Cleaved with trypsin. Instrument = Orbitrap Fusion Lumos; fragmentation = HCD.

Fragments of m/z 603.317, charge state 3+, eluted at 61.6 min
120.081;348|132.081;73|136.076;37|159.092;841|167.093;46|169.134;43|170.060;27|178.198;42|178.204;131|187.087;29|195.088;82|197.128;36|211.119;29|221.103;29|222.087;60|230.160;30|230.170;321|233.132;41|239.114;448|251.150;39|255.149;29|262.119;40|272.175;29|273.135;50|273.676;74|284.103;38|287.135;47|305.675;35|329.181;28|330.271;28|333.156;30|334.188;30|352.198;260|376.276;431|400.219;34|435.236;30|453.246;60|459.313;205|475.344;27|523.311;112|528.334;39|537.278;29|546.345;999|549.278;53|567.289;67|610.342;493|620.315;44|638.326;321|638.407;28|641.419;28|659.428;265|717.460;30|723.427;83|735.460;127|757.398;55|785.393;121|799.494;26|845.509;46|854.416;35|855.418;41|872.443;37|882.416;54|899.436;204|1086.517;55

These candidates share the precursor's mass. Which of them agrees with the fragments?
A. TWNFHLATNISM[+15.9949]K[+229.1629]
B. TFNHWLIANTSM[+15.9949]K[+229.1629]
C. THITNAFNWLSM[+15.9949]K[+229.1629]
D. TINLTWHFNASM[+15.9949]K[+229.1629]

C, which is THITNAFNWLSM[+15.9949]K[+229.1629]. Matches (b and y ions) = 5 for A, 5 for B, 12 for C and 5 for D.

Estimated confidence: 0.99
Interpreted peaks:
| m/z | ion |
|---|---|
| 376.276 | y1+ |
| 523.311 | y2+ |
| 610.342 | y3+ |
| 305.675 | y3++ |
| 723.427 | y4+ |
| 239.114 | b2+ |
| 352.198 | b3+ |
| 453.246 | b4+ |
| 567.289 | b5+ |
| 638.326 | b6+ |
| 785.393 | b7+ |
| 899.436 | b8+ |
| 459.313 | y2-CH4SO+ |
| 546.345 | y3-CH4SO+ |
| 273.676 | y3-CH4SO++ |
| 659.428 | y4-CH4SO+ |
| 845.509 | y5-CH4SO+ |
| 221.103 | b2-H2O+ |
| 334.188 | b3-H2O+ |
| 435.236 | b4-H2O+ |
| 549.278 | b5-H2O+ |
| 620.315 | b6-H2O+ |
| 882.416 | b8-NH3+ |
| 211.119 | a2+ |
| 757.398 | a7+ |
| 251.150 | int HI |
| 262.119 | int FN |
| 287.135 | int TNA |
| 329.181 | int ITN |
| 333.156 | int NAF |
| 400.219 | int ITNA |
| 120.081 | imm F |
| 159.092 | imm W |
| 230.170 | cleaved tag |